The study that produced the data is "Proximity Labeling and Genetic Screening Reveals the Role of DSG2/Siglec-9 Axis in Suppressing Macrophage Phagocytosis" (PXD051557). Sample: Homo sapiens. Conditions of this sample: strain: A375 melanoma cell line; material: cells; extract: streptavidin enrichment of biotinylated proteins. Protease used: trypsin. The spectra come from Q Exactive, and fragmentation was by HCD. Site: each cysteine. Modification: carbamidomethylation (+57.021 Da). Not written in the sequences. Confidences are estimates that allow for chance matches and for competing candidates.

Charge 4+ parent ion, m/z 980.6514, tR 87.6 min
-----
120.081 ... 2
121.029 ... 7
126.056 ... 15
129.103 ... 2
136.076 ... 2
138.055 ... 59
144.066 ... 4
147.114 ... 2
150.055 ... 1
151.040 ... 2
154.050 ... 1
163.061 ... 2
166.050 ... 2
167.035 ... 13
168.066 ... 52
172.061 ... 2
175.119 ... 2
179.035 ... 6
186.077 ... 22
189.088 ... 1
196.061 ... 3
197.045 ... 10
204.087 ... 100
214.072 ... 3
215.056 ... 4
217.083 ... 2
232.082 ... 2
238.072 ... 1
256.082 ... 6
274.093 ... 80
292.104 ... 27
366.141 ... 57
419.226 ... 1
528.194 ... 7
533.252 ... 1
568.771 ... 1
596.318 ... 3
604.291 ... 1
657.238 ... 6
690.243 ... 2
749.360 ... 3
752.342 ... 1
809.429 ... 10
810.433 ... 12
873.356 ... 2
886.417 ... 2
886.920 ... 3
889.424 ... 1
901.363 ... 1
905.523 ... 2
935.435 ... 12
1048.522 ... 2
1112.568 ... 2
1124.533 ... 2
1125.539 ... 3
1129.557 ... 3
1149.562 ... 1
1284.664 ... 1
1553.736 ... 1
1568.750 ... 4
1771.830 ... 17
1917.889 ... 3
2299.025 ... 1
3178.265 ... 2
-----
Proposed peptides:
1. AFN[+2350.8304]STLPTMAQMEK | 90%
Modifications: an N-glycan of composition HexNAc4Hex5Fuc1NeuAc2 on N3 | Monoisotopic mass: 3918.5678 Da | Precursor error: +2.2 ppm | Bonds covered: 5 of 13 | Taxon: Homo sapiens | Neutral mass: 3918.576 Da | Residues whose order the peaks leave open: F2-S4, P7-E13
Annotated peaks: 147.114 [y1], 935.435 [y8], 1048.522 [y9], 1149.562 [y10], 749.360 [y13++], 129.103 [y1-H2O], 138.055 [ox HexNAc fragment], 144.066 [ox HexNAc fragment], 168.066 [ox HexNAc-2H2O], 186.077 [ox HexNAc-H2O], 204.087 [ox HexNAc], 274.093 [ox NeuAc-H2O], 292.104 [ox NeuAc], 366.141 [ox HexHexNAc], 528.194 [ox Hex2HexNAc], 657.238 [ox HexHexNAcNeuAc], 886.417 [Y1++], 1568.750 [Y0], 1771.830 [Y1], 1917.889 [Y1+Fuc], 2299.025 [Y4], 189.088 [int ST], 120.081 [imm F], 886.920 [Y1++ isotope]